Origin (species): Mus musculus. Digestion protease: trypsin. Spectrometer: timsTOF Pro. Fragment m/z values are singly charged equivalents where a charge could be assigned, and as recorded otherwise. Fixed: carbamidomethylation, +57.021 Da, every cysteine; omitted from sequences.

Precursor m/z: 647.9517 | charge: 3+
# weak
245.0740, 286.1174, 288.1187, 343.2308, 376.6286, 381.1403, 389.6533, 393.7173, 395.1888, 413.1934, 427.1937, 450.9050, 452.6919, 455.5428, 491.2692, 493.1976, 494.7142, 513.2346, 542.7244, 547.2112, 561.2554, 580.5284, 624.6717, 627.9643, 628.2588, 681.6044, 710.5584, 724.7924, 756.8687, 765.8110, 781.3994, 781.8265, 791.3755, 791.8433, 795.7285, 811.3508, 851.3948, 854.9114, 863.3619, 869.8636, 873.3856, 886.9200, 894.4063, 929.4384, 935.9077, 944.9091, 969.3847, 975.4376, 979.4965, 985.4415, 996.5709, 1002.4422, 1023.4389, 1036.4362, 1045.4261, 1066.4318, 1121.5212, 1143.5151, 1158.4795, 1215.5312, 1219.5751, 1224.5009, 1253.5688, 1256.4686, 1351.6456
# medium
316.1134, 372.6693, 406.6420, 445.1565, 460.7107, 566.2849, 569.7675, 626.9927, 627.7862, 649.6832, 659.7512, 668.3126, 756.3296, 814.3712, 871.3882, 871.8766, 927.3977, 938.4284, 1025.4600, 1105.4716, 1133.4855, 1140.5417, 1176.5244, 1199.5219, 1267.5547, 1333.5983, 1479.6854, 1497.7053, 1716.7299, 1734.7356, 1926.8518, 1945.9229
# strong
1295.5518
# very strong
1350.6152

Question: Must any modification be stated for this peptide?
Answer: None.

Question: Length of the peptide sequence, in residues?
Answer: 17 residues.

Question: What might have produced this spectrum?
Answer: AEDEFPDLSSHNNHMAK (confidence 0.99)

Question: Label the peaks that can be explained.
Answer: 851.3948 (y7), 938.4284 (y8), 1025.4600 (y9), 513.2346 (y9 2+), 569.7675 (y10 2+), 1253.5688 (y11), 1350.6152 (y12), 1497.7053 (y13), 871.3882 (y15 2+), 935.9077 (y16 2+), 316.1134 (b3), 445.1565 (b4), 460.7107 (y8-H2O 2+), 1121.5212 (y10-NH3), 561.2554 (y10-NH3 2+), 1333.5983 (y12-NH3), 1479.6854 (y13-H2O), 927.3977 (y16-NH3 2+), 288.1187 (a3)